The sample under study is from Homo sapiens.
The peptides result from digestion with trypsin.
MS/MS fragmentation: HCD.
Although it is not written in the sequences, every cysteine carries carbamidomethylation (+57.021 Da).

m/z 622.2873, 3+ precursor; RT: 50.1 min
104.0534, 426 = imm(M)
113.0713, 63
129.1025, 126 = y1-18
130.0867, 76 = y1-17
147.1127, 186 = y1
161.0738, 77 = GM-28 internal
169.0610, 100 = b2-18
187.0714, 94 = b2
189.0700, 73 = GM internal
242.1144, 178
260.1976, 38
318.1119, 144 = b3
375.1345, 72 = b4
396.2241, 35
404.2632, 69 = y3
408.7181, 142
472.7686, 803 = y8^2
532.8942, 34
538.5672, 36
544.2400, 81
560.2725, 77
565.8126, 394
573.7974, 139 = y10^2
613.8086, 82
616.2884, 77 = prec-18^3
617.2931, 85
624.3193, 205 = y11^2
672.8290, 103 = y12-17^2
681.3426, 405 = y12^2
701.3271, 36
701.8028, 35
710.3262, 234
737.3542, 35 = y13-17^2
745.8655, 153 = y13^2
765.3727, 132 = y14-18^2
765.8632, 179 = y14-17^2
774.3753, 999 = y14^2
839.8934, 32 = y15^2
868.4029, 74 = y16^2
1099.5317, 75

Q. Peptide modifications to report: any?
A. Yes, modified as follows: acetylation on the N-terminus.

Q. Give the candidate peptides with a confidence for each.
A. {"(+42.01)-SGMGENTSDPSRAETRK": 0.99}

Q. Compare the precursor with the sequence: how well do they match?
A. Theoretical m/z = 622.2866, thus error = +1.1 ppm.